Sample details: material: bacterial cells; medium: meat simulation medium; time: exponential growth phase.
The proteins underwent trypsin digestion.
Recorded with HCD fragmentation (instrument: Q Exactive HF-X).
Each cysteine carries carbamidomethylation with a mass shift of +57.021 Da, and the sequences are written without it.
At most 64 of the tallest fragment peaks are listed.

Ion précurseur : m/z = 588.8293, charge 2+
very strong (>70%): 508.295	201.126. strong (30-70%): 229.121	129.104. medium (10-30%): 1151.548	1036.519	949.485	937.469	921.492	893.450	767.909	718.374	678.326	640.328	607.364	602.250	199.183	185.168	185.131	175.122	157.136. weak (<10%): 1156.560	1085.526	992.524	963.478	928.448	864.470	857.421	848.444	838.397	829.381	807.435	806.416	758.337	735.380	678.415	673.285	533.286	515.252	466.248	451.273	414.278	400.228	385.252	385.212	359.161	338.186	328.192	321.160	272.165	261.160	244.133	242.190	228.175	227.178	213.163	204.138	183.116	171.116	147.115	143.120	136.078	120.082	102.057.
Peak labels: 147.115 (y1 +K); 261.160 (y2 +N); 735.380 (y6); 806.416 (y7 +A); 893.450 (y8 +S); 992.524 (y9 +V); 185.131 (b2 +AL); 129.104 (y1-H2O); 244.133 (y2-NH3); 157.136 (a2); 102.057 (E immonium)
Candidate: ALVSATEMLNK
Assignment confidence: very likely
Not ruled out: -
Modified residues: none
Chemical formula: C50H89N13O17S
Error: +18.7 ppm
Explained intensity: 18%
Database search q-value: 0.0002
Protein's organism: Carnobacterium divergens